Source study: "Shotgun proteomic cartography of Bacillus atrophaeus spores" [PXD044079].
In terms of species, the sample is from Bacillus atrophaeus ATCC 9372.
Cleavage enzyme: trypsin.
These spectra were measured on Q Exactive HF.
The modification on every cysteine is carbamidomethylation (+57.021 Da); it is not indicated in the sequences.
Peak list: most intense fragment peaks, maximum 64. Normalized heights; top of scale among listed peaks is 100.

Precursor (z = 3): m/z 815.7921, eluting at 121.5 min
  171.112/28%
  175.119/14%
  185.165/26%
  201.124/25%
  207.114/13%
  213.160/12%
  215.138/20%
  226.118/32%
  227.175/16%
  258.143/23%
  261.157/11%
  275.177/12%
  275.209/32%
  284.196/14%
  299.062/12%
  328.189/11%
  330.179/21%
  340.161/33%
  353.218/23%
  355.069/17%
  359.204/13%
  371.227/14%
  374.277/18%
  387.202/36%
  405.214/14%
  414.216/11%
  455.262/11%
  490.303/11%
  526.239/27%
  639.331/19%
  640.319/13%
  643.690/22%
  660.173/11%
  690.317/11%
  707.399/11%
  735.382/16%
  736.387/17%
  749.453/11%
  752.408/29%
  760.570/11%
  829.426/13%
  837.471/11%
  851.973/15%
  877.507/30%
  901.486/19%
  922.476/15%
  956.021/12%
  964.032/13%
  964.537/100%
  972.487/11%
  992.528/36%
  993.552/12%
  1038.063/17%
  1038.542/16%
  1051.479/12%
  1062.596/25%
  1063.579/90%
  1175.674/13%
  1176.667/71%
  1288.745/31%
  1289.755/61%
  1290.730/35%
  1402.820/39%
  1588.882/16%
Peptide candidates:
1. LGLSFPQNWLLIADQFN(deam)IVKK	high, 90%
Theoretical neutral mass: 2444.3468 Da; Share of listed intensity explained: 61%; Bond coverage: 15 of 20; From protein: Spore peptidoglycan hydrolase (BATR1942_18690, A0ABN3ZFU9); Protein positions: 403-423
Annotated peaks:
171.112  b2
185.165  internal-IV-CO
201.124  internal-LS
213.160  internal-IV
226.118  internal-PQ
227.175  internal-LL
258.143  internal-GLS
275.209  y2
284.196  b3
340.161  internal-PQN
353.218  b4-H2O
371.227  b4
374.277  y3
405.214  internal-GLSF
414.216  internal-NWL
526.239  internal-PQNW
749.453  y6
752.408  internal-PQNWLL
851.973  y14²⁺
877.507  y7
956.021  y16-NH3²⁺
964.537  y16²⁺
992.528  y8
1038.063  y17²⁺
1063.579  y9
1176.667  y10
1289.755  y11
1402.820  y12
1588.882  y13